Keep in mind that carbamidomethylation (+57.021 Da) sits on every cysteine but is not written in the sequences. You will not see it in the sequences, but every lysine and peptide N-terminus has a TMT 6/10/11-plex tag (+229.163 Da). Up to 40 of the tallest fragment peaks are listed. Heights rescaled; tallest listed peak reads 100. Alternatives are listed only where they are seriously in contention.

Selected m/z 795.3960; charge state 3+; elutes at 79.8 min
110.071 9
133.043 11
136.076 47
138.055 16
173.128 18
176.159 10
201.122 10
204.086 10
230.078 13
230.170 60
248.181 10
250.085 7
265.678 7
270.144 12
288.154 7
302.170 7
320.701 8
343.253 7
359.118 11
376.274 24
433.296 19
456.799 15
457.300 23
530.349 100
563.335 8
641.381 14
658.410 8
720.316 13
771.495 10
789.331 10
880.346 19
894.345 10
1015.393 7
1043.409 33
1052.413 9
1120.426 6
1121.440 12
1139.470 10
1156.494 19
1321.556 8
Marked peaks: y1 376.274; y2 433.296; y3 530.349; y3++ 265.678; y4 658.410; y5 771.495; b4 720.316; b5 880.346; b6 1043.409; b7 1156.494; y4-NH3 641.381; b7-NH3 1139.470; internal ND 230.078; internal NDE 359.118; immonium C(cam) 133.043; immonium Y 136.076; tag ion 230.170
Likeliest peptide: SQCDCYINDEVIQPGK
Estimated confidence: confident, 99%
Alternative assignments: none in contention
Modifications: only the fixed ones
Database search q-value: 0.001
From protein: VWFD domain-containing protein (F6WJD5)
Location: 693-708

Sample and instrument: Source species: Equus caballus. Sample conditions: material: saliva; mixed conditions: acute abdominal disease and healthy horses with pooled internal standard. Enzyme: trypsin. The mass spectrometer used for acquisition was Q Exactive Plus.